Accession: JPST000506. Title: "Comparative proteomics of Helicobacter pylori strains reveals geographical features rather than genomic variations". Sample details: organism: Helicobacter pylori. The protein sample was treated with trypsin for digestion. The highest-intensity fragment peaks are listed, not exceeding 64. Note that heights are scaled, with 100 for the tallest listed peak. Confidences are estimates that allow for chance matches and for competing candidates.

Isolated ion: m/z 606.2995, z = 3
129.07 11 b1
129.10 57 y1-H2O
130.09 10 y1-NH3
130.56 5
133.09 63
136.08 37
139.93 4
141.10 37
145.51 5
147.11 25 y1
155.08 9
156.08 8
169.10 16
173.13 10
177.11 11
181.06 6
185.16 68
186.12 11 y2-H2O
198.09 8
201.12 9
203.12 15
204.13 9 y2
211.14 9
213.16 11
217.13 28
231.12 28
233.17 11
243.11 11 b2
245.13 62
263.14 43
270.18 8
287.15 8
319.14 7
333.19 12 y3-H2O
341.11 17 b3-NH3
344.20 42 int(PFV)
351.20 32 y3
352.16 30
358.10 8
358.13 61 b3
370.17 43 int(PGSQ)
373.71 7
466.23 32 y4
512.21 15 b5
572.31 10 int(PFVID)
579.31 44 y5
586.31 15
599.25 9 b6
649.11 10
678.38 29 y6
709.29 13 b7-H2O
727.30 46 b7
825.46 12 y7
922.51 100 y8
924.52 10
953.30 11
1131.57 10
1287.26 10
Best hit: (cam)-ANDPGSQPAPFVIDFGK
Conf.: good
Elemental formula: C82H121N21O26; Precursor error: -1.4 ppm; Matched intensity: 50%; Backbone bonds with an ion: 14 of 16; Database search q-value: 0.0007